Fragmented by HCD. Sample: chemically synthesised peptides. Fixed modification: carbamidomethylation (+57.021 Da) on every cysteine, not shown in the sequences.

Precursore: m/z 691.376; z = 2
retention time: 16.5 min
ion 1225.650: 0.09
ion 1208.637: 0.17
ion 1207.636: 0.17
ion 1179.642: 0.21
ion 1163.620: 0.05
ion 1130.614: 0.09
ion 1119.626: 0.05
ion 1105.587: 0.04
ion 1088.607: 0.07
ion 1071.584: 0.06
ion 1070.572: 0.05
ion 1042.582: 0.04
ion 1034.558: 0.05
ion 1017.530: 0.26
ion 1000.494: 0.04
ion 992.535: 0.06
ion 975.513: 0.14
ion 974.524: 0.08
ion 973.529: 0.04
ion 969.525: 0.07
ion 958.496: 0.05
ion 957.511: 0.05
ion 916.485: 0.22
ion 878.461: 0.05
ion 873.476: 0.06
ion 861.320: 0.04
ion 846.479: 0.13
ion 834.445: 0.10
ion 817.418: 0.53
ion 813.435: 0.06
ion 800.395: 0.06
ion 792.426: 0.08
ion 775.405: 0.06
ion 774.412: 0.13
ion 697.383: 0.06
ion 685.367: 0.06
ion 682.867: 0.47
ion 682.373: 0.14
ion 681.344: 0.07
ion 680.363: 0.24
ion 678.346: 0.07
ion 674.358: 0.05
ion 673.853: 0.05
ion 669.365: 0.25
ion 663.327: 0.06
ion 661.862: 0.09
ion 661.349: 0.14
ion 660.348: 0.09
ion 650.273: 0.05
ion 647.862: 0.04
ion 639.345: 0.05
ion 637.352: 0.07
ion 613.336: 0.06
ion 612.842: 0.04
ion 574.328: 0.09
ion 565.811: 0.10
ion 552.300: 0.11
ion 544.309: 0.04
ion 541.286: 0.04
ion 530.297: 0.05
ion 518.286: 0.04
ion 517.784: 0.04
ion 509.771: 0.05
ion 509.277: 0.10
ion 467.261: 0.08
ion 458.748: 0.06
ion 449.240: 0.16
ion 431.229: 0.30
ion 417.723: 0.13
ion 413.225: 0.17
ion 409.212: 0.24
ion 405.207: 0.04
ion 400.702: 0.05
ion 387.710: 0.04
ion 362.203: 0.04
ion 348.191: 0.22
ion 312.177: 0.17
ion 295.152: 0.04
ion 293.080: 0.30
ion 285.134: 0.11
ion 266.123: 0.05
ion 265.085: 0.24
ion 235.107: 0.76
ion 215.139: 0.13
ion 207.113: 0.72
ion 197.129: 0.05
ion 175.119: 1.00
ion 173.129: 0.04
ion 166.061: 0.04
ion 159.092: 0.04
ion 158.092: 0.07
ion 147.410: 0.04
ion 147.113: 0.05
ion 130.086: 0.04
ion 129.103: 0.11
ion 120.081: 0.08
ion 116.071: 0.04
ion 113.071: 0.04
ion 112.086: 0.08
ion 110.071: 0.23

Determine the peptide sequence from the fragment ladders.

The precursor at m/z 691.376, charge 2+, has a neutral mass of 1380.737 Da.

For the y series, read from the C-terminus and start from water plus a proton (19.018):
y1 175.119: +156.101 = R
y2 312.177: +137.058 = H
y3 413.225: +101.048 = T
y5 697.383: +284.158 = a gap (could be Q + R, in either order)
y6 834.445: +137.062 = H
y8 1034.558: +200.113 = a gap (could be L/I + S, or T + V, in either order)
Interval from the last y ion to the full peptide (MH+): 347.19 = an unassigned stretch

b ladder as read from the N-terminus, with a proton (1.007) as the base:
b2 235.107: +234.100 = a gap (could be A + Y, or F + S, or H + P, in either order)
b3 348.191: +113.084 = L/I
b4 449.240: +101.049 = T
b6 685.367: +236.127 = a gap (could be H + V, in either order)
b8 969.525: +284.158 = a gap (could be Q + R, in either order)
b9 1070.572: +101.047 = T
b10 1207.636: +137.064 = H
MH+ minus water minus the last b ion: 156.10 = R

b 449.240 plus y 834.445 differs from the neutral mass plus two protons by 99.07 = V

These steps get as far as [gap 234.100]LTVH[gap 284.158]THR, leaving the gaps open. L is written for L/I.

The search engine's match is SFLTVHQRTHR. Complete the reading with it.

234.100: SF, 234.100 by calculation
284.158: QR, 284.160 by calculation
Peptide mass: 1380.737 Da (calculated).

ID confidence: confident, 99%
Annotation:
110.071	H immonium
112.086	R-NH3 immonium
120.081	F immonium
158.092	y1-NH3
175.119	y1
197.129	LT-H2O internal
207.113	a2
215.139	LT internal
235.107	b2
266.123	HQ internal
295.152	y2-NH3
312.177	y2
348.191	b3
409.212	y6-NH3^2
413.225	y3
417.723	y6^2
431.229	b4-H2O
449.240	b4
458.748	y7-NH3^2
467.261	y7^2
517.784	y8^2
518.286	y8^2+i
530.297	b5-H2O
552.300	y4-NH3
565.811	y9-NH3^2
574.328	y9^2
639.345	y10-NH3^2
647.862	y10^2
680.363	y5-NH3
682.373	precursor-H2O^2
682.867	precursor-NH3^2
685.367	b6
697.383	y5
817.418	y6-NH3
834.445	y6
916.485	y7-NH3
969.525	b8
1017.530	y8-NH3
1034.558	y8
1042.582	a9
1070.572	b9
1071.584	b9+i
1130.614	y9-NH3
1179.642	a10
1207.636	b10
1208.637	b10+i